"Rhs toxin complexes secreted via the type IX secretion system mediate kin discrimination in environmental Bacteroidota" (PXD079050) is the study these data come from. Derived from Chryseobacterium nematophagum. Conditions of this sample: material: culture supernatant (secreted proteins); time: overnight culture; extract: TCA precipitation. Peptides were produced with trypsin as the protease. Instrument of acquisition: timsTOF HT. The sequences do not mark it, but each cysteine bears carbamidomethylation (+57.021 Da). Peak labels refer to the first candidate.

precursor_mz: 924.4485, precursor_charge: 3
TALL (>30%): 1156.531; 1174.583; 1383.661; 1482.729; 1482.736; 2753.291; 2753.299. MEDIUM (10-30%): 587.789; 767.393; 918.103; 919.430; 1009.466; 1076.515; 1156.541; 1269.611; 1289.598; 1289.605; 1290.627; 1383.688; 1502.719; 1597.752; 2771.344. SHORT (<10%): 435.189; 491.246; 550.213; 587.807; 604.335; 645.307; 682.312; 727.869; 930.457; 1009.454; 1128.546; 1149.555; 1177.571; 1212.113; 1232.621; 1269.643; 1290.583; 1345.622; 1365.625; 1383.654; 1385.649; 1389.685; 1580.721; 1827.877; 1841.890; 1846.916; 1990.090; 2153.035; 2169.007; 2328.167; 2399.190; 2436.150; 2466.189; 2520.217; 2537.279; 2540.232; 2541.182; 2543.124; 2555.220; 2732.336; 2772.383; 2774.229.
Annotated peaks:
ion	m/z
y4	491.25
y5	604.34
y6	767.39
y7	930.46
y9	1174.58
y9++	587.79
y10	1289.61
y10++	645.31
y12	1502.72
y20	2466.19
b4	435.19
b5	550.21
b9	1009.47
b10	1156.53
b11	1269.61
b12	1383.66
b13	1482.73
b14	1597.75
b16	1841.89
y21-NH3	2520.22
b14-NH3	1580.72
prec	2771.34
Rank 1: SFAEDKPAYFLNVDPFYYIQTDK, probability 99%
Mods: none; Calculated mass: 2770.3166 Da; Intensity explained: 54%; Bond coverage: 13 of 22; Neutral mass: 2770.324 Da; Specificity: one end was not made by the enzyme; Order not fixed by the main ion series: S1-A3, K6-Y9, P15-F16, Q20-K23